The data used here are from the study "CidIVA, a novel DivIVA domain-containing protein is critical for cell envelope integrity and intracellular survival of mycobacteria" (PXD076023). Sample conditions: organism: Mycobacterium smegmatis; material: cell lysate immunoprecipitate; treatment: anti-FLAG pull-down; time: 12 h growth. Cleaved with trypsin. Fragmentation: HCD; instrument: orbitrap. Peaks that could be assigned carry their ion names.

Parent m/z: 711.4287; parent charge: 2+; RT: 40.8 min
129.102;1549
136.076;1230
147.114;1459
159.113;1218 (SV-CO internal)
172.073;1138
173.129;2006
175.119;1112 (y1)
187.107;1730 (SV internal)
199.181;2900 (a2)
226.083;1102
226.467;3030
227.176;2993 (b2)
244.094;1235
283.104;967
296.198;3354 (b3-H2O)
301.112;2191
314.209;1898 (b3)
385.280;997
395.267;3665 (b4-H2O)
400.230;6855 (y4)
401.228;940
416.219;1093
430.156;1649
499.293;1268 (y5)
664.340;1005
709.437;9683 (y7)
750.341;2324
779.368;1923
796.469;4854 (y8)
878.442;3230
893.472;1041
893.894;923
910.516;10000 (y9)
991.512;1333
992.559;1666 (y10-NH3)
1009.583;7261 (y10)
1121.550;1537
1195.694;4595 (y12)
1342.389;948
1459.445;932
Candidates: {"LLSVVNSPIVPAGR": "99%"}
Elemental formula: C64H112N18O18
Precursor error: +1.9 ppm
Bonds covered: 9 of 13
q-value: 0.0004
Observed mass: 1420.843 Da
Order not shown by the fragments: P8-I9, P11-G13